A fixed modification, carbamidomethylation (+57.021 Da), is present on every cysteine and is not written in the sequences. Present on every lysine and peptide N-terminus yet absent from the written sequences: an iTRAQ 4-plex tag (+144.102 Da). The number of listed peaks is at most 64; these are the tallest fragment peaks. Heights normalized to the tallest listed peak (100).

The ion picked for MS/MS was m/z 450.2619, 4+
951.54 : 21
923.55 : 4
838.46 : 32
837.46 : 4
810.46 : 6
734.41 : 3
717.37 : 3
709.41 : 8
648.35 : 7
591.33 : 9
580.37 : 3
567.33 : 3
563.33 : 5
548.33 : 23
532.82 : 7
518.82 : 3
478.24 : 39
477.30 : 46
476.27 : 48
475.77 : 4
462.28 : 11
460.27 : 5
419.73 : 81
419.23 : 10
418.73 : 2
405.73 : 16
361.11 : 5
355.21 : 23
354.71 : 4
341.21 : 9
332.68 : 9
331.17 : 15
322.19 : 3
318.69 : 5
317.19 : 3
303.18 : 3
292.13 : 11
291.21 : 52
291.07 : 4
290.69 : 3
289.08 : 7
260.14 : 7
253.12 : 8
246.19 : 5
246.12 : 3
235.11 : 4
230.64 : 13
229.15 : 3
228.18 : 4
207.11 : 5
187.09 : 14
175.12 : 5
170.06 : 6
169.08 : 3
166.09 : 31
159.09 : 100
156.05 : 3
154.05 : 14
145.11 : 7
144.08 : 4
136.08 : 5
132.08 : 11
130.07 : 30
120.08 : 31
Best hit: KYEELLWAWK (confidence 0.99)
Monoisotopic mass: 1797.0191 Da
Error: -0.3 ppm
Matched intensity: 56%
Cleavages seen: 8 of 9
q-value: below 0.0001
What each peak is: 291.21 -> y1; 477.30 -> y2; 548.33 -> y3; 734.41 -> y4; 580.37 -> b2; 290.69 -> b2++; 709.41 -> b3; 355.21 -> b3++; 838.46 -> b4; 419.73 -> b4++; 951.54 -> b5; 476.27 -> b5++; 532.82 -> b6++; 460.27 -> y2-NH3; 230.64 -> y2-NH3++; 810.46 -> a4; 923.55 -> a5; 136.08 -> Y immonium; 159.09 -> W immonium; 145.11 -> cleaved tag

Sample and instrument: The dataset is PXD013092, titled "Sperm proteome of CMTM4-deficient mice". Sample from Mus musculus. The sample: material: sperm; itraq mix: Cmtm4 knockout and wild type. Proteins were digested with trypsin. Instrument | Q Exactive.